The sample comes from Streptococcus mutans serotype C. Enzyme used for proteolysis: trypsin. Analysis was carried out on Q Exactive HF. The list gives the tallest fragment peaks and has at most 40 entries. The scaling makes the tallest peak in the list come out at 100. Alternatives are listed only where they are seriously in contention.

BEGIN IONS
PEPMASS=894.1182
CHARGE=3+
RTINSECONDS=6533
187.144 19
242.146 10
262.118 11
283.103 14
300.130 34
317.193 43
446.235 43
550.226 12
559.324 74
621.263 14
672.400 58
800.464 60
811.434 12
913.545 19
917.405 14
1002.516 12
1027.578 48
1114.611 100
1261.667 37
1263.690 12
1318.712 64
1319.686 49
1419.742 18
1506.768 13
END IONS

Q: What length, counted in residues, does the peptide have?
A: It has 26 residues.

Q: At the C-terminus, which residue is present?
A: Arginine, symbol R.

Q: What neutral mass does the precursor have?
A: Neutral mass: 2679.333 Da; formula: (m/z − 1.00728) × 3.

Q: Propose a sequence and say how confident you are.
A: QGNPSTAFNLGSSTGFSNLQILEAAR
Match confidence: firm, 99%
Alternative assignments: none found

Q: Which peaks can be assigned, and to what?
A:
- 262.12: FN internal
- 283.10: b3-NH3
- 300.13: b3
- 317.19: y3
- 446.24: y4
- 559.32: y5
- 672.40: y6
- 800.46: y7
- 913.55: y8
- 917.41: b9
- 1027.58: y9
- 1114.61: y10
- 1261.67: y11
- 1318.71: y12
- 1419.74: y13
- 1506.77: y14

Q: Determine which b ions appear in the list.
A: b3 and b9.

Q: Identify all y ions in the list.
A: y3, y4, y5, y6, y7, y8, y9, y10, y11, y12, y13 and y14.

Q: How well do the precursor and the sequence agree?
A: Compared with the calculated m/z (894.1157), the error amounts to +2.8 ppm.